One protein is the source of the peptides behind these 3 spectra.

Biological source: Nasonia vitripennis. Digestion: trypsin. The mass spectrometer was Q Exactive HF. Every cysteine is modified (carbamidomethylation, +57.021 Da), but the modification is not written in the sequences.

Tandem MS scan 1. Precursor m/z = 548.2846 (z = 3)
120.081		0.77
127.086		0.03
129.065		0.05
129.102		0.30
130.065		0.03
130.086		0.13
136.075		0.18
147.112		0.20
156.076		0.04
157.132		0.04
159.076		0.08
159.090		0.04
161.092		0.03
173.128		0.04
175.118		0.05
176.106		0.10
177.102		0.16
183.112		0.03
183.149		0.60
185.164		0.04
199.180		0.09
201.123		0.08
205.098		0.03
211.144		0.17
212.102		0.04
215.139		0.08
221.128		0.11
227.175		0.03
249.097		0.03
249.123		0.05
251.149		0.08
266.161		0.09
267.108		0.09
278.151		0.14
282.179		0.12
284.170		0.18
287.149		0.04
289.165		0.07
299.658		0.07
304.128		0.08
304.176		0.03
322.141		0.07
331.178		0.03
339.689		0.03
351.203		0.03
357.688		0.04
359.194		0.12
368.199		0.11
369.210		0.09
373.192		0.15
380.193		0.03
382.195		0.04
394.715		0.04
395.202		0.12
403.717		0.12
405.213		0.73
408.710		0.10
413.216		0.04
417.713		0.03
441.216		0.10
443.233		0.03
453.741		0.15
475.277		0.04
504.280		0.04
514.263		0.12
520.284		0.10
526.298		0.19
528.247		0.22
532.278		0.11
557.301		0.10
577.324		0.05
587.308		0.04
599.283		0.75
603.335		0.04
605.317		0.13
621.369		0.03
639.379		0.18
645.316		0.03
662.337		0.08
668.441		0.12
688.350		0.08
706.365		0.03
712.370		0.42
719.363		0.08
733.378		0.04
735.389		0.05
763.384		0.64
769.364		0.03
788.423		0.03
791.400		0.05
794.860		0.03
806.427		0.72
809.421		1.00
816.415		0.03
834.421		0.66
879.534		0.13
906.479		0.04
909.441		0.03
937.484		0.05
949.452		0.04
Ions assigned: {"immonium F": 120.08, "int GA": 129.07, "y1-H2O": 129.10, "y1-NH3": 130.09, "immonium Y": 136.08, "y1": 147.11, "int TG": 159.08, "int PI-CO": 183.15, "int PI": 211.14, "int FT-CO": 221.13, "int FT": 249.12, "y2": 278.15, "int API": 282.18, "b2-NH3": 287.15, "int ASY-H2O": 304.13, "b2": 304.18, "int ASY": 322.14, "int PIAS": 369.21, "b7-H2O++": 373.19, "b7++": 382.20, "y7++": 405.21, "b8-H2O++": 408.71, "b8++": 417.71, "y3": 441.22, "y4": 528.25, "int PIASY": 532.28, "a5": 577.32, "b5-H2O": 587.31, "y5": 599.28, "b5": 605.32, "b6-H2O": 688.35, "b6": 706.37, "y6": 712.37, "a7": 735.39, "b7": 763.38, "a8": 806.43, "y7": 809.42, "b8-H2O": 816.42, "b8": 834.42, "y9": 937.48}
Proposed peptides:
* FRGPFTGAPIASYMK	99%

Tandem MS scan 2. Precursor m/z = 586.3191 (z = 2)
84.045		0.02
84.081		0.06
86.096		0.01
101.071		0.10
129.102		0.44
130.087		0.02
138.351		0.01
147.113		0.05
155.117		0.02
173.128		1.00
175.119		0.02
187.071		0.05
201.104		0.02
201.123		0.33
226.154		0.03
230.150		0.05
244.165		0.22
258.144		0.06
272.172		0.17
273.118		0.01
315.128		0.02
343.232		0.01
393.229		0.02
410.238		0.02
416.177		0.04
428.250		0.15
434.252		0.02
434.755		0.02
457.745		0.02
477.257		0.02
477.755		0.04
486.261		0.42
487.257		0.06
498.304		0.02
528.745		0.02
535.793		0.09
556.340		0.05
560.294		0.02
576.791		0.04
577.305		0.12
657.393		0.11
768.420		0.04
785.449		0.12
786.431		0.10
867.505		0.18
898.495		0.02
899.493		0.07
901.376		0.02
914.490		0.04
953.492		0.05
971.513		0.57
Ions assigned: {"immonium E-H2O": 84.05, "immonium K-NH3": 84.08, "immonium Q": 101.07, "y1-H2O": 129.10, "y1-NH3": 130.09, "y1": 147.11, "a2": 173.13, "int GE": 187.07, "b2": 201.12, "y2-H2O": 226.15, "a3": 230.15, "y2": 244.17, "b3": 258.14, "int GEQ": 315.13, "y7++": 393.23, "y4-H2O": 410.24, "int GEQT": 416.18, "y4": 428.25, "y9-H2O++": 477.26, "y9++": 486.26, "y10++": 535.79, "y5": 556.34, "y6": 657.39, "y7-NH3": 768.42, "y7": 785.45, "y8": 914.49, "y9": 971.51}
Proposed peptides:
* TVGEQTKPSPK	99%

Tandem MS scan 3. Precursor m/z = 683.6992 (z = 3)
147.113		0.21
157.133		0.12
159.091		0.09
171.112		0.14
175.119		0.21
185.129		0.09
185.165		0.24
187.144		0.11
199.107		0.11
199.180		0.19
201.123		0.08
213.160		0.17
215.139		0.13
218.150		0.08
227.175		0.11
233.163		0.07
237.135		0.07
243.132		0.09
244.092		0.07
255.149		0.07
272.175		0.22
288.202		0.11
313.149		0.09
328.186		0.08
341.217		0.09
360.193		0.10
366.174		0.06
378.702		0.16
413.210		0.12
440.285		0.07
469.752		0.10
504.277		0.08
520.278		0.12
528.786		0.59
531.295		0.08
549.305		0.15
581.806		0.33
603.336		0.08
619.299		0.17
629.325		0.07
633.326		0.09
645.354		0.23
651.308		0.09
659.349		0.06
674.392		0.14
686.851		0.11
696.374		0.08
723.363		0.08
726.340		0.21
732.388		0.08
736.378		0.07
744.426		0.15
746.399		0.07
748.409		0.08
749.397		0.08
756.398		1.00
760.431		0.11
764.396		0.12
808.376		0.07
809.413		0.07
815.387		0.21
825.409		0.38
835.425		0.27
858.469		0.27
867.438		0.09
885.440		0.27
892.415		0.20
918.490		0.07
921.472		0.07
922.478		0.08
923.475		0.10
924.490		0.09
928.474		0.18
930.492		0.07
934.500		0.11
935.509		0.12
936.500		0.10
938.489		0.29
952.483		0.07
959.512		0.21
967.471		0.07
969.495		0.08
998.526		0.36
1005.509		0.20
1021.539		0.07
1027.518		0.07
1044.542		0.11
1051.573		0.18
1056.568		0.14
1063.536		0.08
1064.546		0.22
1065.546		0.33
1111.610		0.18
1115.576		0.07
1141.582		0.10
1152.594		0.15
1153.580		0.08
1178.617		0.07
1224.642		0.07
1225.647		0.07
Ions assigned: {"y1": 175.12, "b2": 244.09, "y2": 288.20, "int QVL": 341.22, "y6++": 378.70, "b7++": 413.21, "b8++": 469.75, "y4": 531.30, "y5": 659.35, "b6": 726.34, "y6": 756.40, "b7-NH3": 808.38, "b7": 825.41, "y7-H2O": 867.44, "y7": 885.44, "b8-NH3": 921.47, "b8-NH3 M+1": 922.48, "b8": 938.49, "y8": 998.53, "b9": 1051.57, "y9": 1111.61}
Proposed peptides:
* (ac)-SNKPEQVLIIEPQNELR	90%

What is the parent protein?
MSP domain-containing protein (100114006, A0A7M7G1Q1).

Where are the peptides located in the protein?
SNKPEQVLIIEPQNELR (2-18), FRGPFTGAPIASYMK (19-33), TVGEQTKPSPK (160-170).

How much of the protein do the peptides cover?
43 of its 260 residues (17%).